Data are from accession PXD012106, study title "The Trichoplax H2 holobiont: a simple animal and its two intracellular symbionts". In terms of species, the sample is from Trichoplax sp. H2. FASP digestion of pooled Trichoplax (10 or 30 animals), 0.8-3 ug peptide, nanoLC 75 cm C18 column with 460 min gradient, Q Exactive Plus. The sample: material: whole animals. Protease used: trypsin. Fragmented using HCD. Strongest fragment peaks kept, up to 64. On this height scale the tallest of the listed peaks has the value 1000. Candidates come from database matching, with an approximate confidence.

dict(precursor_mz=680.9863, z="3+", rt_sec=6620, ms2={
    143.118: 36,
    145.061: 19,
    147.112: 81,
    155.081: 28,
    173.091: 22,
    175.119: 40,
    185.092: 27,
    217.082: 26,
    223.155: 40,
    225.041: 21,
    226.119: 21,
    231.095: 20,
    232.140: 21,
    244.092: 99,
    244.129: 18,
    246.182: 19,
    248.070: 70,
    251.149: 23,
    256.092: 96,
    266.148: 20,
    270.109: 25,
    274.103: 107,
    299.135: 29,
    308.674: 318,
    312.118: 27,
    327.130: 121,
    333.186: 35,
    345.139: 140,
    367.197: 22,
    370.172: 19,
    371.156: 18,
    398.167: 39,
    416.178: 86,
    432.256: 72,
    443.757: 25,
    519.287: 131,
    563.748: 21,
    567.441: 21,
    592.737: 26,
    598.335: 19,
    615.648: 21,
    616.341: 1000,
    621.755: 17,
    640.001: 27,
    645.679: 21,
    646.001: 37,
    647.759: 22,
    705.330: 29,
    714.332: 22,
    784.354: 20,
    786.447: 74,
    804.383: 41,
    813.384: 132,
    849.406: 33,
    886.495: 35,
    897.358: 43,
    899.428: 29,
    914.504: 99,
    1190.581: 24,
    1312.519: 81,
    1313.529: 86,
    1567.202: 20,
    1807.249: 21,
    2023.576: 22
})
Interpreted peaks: 155.08 int. TA-H2O | 173.09 int. TA | 175.12 y1+ | 185.09 int. PS | 217.08 int. DT | 232.14 y2+ | 244.09 b3+ | 256.09 int. GDT-H2O | 274.10 int. GDT | 308.67 y6++ | 327.13 b4-H2O+ | 333.19 y3+ | 345.14 b4+ | 398.17 b5-H2O+ | 416.18 b5+ | 432.26 y4+ | 519.29 y5+ | 592.74 b12++ | 598.34 y6-H2O+ | 616.34 y6+ | 647.76 b14-H2O++ | 705.33 y14-H2O++ | 714.33 y14++ | 786.45 y8+ | 804.38 y16-H2O++ | 813.38 y16++ | 899.43 y18++ | 914.50 y10+ | 1312.52 b14+ | 1313.53 b14+ iso1
Peptide call: AGDTAPTHTC(+57.02)N(+0.98)GAGIPSVTGR (strong, 95%)
Modifications: carbamidomethylation on C10 and deamidation on N11
Chemical formula: C82H133N27O32S
Mass error: +2.0 ppm
Matched intensity: 77%
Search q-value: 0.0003
From protein: Perlecan-like perl 1 protein (perl 1, A0A0F6QN00)